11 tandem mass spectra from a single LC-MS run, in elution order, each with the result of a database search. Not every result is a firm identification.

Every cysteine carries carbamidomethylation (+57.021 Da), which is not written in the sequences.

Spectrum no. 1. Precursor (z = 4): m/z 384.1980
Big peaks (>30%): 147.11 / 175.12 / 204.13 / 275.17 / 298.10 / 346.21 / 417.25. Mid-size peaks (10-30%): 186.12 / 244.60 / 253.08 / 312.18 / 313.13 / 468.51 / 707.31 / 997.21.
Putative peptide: CHLRPGSTAHAAAGK
Conf.: probable
Modified residues: only the fixed ones
Chemical formula: C63H104N24O19S
Backbone bonds with an ion: 6 of 14
Annotation: 147.11 -> y1, 186.12 -> y2-H2O, 204.13 -> y2, 275.17 -> y3, 298.10 -> b2, 346.21 -> y4, 417.25 -> y5

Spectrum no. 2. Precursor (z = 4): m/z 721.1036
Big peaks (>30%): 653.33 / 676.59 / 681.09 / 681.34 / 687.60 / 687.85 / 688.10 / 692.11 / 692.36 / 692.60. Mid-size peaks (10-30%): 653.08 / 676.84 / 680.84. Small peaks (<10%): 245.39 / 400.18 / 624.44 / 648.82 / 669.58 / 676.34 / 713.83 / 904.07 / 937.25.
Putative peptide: unassigned

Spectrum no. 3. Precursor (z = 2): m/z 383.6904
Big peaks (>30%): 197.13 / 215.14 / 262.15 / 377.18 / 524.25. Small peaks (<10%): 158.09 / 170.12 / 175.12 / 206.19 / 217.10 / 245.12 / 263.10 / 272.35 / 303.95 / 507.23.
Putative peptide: unidentified

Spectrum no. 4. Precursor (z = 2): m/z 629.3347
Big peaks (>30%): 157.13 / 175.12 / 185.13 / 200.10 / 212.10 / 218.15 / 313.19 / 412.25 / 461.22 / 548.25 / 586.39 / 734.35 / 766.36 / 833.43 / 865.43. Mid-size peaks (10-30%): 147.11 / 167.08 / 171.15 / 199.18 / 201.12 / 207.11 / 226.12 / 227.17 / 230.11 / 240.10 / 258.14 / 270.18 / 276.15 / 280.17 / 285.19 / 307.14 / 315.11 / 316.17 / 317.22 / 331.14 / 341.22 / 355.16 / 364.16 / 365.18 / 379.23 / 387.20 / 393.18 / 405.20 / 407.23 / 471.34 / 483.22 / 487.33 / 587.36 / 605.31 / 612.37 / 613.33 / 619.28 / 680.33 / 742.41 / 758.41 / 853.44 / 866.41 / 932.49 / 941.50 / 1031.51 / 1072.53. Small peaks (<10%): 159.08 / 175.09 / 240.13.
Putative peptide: EPVVVETVEEK
Conf.: probable
Modified residues: none
Chemical formula: C55H92N12O21
Backbone bonds with an ion: 7 of 10
Annotation: 147.11 -> y1, 258.14 -> y2-H2O, 276.15 -> y2, 405.20 -> y3, 407.23 -> b4-H2O, 605.31 -> y5, 734.35 -> y6, 833.43 -> y7, 932.49 -> y8

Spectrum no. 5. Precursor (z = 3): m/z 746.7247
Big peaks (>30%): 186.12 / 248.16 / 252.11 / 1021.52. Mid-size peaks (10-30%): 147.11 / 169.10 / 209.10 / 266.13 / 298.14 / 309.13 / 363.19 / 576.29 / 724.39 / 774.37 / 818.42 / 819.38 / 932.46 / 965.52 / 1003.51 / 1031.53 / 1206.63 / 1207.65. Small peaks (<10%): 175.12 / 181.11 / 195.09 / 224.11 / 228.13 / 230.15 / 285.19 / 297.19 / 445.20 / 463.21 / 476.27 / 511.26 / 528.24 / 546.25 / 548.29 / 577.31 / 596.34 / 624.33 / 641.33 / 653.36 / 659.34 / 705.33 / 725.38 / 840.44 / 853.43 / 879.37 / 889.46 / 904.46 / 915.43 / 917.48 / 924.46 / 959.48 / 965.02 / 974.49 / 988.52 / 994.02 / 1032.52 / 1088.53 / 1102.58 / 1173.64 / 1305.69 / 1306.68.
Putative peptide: no reliable match

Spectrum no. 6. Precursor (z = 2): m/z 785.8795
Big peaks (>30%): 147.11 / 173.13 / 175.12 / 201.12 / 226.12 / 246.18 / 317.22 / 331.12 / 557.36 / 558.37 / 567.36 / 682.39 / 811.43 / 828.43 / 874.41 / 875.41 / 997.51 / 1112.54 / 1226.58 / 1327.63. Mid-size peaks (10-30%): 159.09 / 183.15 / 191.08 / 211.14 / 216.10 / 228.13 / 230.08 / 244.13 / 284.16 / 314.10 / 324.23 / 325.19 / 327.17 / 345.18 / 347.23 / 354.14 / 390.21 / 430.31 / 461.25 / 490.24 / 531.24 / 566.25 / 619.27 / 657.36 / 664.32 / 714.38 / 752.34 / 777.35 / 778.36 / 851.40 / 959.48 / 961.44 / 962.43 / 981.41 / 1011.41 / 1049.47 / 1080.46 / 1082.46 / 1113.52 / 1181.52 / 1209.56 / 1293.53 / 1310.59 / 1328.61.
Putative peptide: no peptide assigned

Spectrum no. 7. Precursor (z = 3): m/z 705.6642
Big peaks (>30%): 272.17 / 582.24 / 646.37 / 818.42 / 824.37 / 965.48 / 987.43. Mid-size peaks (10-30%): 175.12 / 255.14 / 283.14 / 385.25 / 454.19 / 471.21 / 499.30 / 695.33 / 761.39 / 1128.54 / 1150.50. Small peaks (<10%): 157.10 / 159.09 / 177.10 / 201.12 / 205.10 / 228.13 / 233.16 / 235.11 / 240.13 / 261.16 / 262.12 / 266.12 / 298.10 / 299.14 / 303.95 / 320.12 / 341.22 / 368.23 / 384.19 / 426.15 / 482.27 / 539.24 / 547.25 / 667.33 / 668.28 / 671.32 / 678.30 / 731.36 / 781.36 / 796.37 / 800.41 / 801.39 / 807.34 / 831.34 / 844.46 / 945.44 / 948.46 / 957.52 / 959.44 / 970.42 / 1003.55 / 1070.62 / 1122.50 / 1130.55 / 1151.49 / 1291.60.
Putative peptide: no peptide assigned

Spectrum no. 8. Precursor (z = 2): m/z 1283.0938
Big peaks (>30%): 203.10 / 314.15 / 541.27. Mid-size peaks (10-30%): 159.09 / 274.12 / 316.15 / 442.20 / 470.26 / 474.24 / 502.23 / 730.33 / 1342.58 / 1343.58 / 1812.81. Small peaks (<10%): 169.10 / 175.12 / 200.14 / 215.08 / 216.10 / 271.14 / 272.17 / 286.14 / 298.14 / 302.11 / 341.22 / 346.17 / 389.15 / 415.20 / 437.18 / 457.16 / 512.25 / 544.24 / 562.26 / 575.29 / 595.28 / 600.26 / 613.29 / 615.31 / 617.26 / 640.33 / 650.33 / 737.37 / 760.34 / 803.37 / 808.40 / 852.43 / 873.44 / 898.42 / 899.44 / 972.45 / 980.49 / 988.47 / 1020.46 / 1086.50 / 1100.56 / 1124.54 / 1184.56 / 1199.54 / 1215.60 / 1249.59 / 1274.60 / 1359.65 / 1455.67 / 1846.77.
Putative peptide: no reliable match

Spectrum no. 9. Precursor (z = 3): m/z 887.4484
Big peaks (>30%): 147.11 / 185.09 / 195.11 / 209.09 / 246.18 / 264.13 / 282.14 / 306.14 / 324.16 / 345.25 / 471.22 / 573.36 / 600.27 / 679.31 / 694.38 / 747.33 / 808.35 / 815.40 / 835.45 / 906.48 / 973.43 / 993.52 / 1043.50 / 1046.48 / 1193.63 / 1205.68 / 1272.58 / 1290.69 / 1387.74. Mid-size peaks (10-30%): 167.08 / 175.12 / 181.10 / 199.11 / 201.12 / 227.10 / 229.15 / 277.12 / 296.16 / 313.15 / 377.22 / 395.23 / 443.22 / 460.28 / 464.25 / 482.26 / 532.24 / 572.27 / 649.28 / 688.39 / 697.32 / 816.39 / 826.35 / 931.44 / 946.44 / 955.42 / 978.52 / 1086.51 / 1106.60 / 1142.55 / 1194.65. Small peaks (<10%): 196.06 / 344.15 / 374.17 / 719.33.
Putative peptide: unidentified

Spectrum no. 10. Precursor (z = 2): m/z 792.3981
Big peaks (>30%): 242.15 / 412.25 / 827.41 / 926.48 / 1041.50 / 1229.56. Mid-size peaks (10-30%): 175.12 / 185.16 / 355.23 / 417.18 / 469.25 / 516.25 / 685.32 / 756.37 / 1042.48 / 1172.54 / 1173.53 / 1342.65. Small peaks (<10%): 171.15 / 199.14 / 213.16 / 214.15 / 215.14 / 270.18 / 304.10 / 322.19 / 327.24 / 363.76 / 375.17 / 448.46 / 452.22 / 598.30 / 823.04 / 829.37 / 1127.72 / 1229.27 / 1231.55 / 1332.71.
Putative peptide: unknown

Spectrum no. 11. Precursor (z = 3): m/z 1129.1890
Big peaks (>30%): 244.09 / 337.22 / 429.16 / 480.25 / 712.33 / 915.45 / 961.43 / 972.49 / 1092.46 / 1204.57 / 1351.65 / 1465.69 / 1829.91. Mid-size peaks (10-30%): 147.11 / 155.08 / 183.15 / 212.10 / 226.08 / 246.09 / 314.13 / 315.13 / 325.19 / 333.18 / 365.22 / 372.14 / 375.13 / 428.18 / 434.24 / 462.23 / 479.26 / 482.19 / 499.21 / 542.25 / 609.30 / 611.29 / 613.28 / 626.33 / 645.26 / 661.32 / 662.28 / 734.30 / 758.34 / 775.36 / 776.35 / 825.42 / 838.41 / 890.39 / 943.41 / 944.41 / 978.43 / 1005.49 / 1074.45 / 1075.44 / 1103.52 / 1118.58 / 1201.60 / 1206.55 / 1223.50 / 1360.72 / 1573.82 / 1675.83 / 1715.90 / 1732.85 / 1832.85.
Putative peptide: no confident match

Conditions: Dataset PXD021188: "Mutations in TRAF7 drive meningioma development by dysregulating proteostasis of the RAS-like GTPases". Organism of origin: Homo sapiens. Tryptic digests of meningeal cells; about 3 µg peptides on an Ultimate 3000 RSLCnano with in-house C18 column and 140 min gradient, coupled to a Q Exactive HF; data-dependent top-16 acquisition, positive mode, HCD. The sample: material: primary meningeal cells; extract: tryptic digest, total proteome. Peptides were produced with trypsin as the protease. Source instrument: Q Exactive HF.